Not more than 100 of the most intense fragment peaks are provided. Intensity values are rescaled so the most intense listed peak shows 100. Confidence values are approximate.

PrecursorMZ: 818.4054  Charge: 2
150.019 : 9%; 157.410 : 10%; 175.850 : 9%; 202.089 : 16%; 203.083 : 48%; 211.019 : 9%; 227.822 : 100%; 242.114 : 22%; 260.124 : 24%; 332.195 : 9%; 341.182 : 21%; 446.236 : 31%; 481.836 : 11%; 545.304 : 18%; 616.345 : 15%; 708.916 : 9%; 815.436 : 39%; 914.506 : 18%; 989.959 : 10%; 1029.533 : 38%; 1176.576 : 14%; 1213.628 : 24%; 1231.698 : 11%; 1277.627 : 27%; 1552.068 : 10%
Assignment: TGTVTM(ox)DVAQAVNNAK
Estimated confidence: 0.99
Next best: none close
Modified residues: oxidation on M6
Chemical formula: C66H114N20O26S
Precursor error: +1.7 ppm
Observed mass: 1634.796 Da
Order not fixed by the main ion series: T1-T3, A9-Q10, N14-K16
Peaks accounted for:
  242.114 b3-H2O
  260.124 b3
  332.195 y3
  341.182 b4-H2O
  446.236 y4
  545.304 y5
  616.345 y6
  815.436 y8
  914.506 y9
  1029.533 y10
  1176.576 y11
  1277.627 y12

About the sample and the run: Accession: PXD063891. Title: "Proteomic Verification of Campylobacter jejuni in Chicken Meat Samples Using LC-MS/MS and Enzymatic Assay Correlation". Sample species: Campylobacter jejuni. Experimental condition: material: bacterial colonies isolated from retail chicken meat; medium: selective agar, microaerobic, 37 °C; extract: whole-cell lysate, in-gel trypsin digest. Proteins were proteolysed with trypsin. The spectra were recorded on Orbitrap Exploris 240.